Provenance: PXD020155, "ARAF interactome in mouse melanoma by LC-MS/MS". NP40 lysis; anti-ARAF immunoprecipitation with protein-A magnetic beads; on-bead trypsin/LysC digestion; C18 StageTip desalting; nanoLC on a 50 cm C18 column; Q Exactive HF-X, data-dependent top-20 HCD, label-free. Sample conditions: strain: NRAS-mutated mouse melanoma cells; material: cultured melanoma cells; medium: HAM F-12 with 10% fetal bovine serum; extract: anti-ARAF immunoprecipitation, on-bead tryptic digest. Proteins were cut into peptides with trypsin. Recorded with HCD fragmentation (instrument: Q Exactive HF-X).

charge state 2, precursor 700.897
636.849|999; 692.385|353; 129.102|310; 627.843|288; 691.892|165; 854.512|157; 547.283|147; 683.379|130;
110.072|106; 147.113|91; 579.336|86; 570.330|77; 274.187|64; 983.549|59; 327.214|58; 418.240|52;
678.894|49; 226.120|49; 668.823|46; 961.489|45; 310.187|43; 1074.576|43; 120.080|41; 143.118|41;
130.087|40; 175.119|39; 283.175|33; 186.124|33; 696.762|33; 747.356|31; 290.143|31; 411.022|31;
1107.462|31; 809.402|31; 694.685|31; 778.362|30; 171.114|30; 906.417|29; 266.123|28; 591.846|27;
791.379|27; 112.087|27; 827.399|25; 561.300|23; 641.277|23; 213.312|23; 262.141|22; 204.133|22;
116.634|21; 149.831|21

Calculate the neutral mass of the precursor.
Result 1399.779 Da; calc: (m/z − 1.00728) × 2.

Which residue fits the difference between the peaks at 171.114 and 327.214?
Between the peaks lies a gap of 156.100, matching arginine (R), for which the residue mass is 156.101.

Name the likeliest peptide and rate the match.
GIRLTIAEERDK (prob. 0.99)

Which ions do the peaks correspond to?
112.087 (imm. R-NH3), 129.102 (y1-H2O), 130.087 (y1-NH3), 143.118 (a2), 147.113 (y1), 171.114 (b2), 262.141 (y2), 310.187 (b3-NH3), 327.214 (b3), 418.240 (y3), 547.283 (y4), 570.330 (b10++), 627.843 (b11++), 691.892 (precursor-H2O++), 692.385 (precursor-NH3++), 747.356 (y6), 854.512 (b8), 961.489 (y8), 983.549 (b9), 1074.576 (y9)

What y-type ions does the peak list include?
y1, y2, y3, y4, y6, y8 and y9.

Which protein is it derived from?
Small ribosomal subunit protein eS4 (Rps4x, P62702), residues 243 to 254; the same sequence is also encoded elsewhere (other genes: 1).

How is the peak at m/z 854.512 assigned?
Peak at m/z 854.512, assigned b8: the first 8 residues (GIRLTIAE), charge 1+.

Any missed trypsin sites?
2, located after R3 and R10.